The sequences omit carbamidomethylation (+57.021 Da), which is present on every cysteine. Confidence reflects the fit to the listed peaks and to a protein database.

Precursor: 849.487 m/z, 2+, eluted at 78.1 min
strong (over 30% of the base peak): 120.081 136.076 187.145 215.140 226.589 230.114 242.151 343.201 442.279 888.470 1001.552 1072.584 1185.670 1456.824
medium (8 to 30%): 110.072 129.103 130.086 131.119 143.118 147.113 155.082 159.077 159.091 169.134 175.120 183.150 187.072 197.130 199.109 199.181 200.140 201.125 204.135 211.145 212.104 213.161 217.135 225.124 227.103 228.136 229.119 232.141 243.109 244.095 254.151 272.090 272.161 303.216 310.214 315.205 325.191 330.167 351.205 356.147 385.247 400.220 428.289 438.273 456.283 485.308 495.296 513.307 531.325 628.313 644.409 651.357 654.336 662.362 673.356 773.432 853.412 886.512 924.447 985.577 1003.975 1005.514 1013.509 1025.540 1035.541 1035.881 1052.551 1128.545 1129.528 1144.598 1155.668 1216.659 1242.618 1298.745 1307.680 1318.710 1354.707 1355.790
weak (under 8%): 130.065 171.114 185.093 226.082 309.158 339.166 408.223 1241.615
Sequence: LQTGLIAIDSMIPIGR - 0.99
Modified residues: none; Elemental formula: C75H132N20O22S; Theoretical neutral mass: 1696.9546 Da; Matched intensity: 36%; Cleavages seen: 11 of 15; Protein's organism: Arabidopsis thaliana; Observed mass: 1696.959 Da; Residues the ladder does not order: L1-Q2, S10-I12, P13-I14
Assigned peaks: y1 175.120, y2 232.141, y4 442.279, y7 773.432, y8 888.470, y9 1001.552, y10 1072.584, y11 1185.670, y12 1298.745, y13 1355.790, y14 1456.824, b2 242.151, b3 343.201, b4 400.220, b5 513.307, b2-NH3 225.124, b3-H2O 325.191, b5-H2O 495.296, a3 315.205, a5 485.308, TGL-H2O internal 254.151, TGL internal 272.161, TGLI internal 385.247

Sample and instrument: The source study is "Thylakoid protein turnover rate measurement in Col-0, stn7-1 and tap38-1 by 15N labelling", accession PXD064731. This one is from Arabidopsis thaliana. Thylakoid proteins reduced (TCEP), alkylated (iodoacetamide), trypsin in-solution digest, C18 desalting; nano-LC (Ultimate 3000, PepMap C18) on Orbitrap Exploris 240 with a long acetonitrile gradient; 15N metabolic labelling for turnover. Conditions of this sample: strain: Col-0; genotype: wild type; treatment: 15N metabolic labelling. Cleavage enzyme: trypsin. These are HCD spectra acquired on Orbitrap Exploris 240.